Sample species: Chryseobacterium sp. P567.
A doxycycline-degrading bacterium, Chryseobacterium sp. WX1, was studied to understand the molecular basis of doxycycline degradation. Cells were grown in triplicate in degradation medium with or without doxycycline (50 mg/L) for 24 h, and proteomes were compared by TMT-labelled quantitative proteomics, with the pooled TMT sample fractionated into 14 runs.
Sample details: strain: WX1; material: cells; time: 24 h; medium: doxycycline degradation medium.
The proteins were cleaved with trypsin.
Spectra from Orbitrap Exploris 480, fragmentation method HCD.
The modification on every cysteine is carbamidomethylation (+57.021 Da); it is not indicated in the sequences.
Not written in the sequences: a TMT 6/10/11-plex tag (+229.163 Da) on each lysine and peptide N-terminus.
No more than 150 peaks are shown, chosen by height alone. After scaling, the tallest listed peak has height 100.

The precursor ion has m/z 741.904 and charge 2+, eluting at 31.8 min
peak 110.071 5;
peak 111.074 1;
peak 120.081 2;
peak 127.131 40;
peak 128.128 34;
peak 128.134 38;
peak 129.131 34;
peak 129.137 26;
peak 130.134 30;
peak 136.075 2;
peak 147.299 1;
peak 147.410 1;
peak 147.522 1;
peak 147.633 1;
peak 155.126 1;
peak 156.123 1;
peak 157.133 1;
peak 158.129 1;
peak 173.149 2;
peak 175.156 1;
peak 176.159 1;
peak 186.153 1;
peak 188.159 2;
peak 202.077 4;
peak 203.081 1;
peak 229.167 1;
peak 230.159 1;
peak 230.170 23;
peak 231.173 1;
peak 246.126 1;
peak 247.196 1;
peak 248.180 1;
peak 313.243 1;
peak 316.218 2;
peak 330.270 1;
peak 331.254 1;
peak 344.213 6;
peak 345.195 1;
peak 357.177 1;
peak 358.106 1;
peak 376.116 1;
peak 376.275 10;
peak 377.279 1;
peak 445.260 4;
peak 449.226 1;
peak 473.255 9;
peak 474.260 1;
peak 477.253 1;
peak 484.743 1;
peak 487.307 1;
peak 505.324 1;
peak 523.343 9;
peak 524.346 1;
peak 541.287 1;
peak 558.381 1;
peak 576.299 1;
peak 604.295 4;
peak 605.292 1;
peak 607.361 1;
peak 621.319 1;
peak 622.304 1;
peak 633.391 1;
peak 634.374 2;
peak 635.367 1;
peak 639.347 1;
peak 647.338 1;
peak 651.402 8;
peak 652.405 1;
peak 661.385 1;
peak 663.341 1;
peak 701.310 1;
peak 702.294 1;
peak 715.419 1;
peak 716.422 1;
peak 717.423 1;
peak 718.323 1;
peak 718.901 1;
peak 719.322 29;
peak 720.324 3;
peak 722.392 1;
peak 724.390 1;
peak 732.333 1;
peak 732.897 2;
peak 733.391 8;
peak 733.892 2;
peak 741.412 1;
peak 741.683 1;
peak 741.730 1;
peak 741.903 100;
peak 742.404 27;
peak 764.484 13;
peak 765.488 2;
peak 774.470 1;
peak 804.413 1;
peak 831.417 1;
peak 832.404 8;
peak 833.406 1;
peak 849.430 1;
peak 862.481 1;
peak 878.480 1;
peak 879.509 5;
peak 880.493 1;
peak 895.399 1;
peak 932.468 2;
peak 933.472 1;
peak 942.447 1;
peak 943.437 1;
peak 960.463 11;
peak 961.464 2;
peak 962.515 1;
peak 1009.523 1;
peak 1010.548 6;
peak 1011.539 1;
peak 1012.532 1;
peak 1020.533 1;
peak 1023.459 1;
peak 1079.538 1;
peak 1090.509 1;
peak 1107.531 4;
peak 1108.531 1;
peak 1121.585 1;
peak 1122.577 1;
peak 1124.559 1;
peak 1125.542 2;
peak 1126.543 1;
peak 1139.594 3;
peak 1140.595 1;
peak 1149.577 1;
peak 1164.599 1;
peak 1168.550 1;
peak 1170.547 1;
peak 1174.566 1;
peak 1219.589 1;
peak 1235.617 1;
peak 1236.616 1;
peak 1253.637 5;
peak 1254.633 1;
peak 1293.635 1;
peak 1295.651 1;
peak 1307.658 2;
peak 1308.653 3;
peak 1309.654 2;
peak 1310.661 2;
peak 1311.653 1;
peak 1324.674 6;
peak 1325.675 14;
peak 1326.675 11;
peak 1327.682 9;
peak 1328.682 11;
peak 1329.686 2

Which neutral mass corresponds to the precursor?
In daltons, 1481.793, from (m/z − 1.00728) × 2.

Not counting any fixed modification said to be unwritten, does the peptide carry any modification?
None to report.

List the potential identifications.
NEMDIQFK
Reliability: 99%

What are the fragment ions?
- imm. F, 120.081
- tag reporter, 127.131
- tag reporter, 128.128
- tag reporter, 128.134
- tag reporter, 129.131
- tag reporter, 129.137
- tag reporter, 130.134
- cleaved tag, 230.170
- cleaved tag+i, 231.173
- a1, 316.218
- b1, 344.213
- int(DIQ), 357.177
- int(EMD-18), 358.106
- int(EMD), 376.116
- y1, 376.275
- y1+i, 377.279
- a2, 445.260
- b2, 473.255
- b2+i, 474.260
- y2, 523.343
- y2+i, 524.346
- a3, 576.299
- b3, 604.295
- y3-18, 633.391
- y3-17, 634.374
- y3, 651.402
- y3+i, 652.405
- b4-18, 701.310
- b4-17, 702.294
- b4, 719.322
- b4+i, 720.324
- precursor-18(2+), 732.897
- precursor-17(2+), 733.391
- precursor-17(2+)+i, 733.892
- precursor(2+), 741.903
- precursor(2+)+i, 742.404
- y4, 764.484
- y4+i, 765.488
- a5, 804.413
- b5, 832.404
- b5+i, 833.406
- y5-17, 862.481
- y5, 879.509
- a6, 932.468
- a6+i, 933.472
- b6-18, 942.447
- b6-17, 943.437
- b6, 960.463
- b6+i, 961.464
- y6, 1010.548
- a7, 1079.538
- b7-17, 1090.509
- b7, 1107.531
- b7+i, 1108.531
- y7-18, 1121.585
- y7, 1139.594
- y7+i, 1140.595

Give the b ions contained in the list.
b1, b2, b3, b4, b5, b6 and b7.

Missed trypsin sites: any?
Count: 0.

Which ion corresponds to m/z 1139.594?
At m/z 1139.594 the ion is y7, which denotes the last 7 residues (EMDIQFK), charge 1+.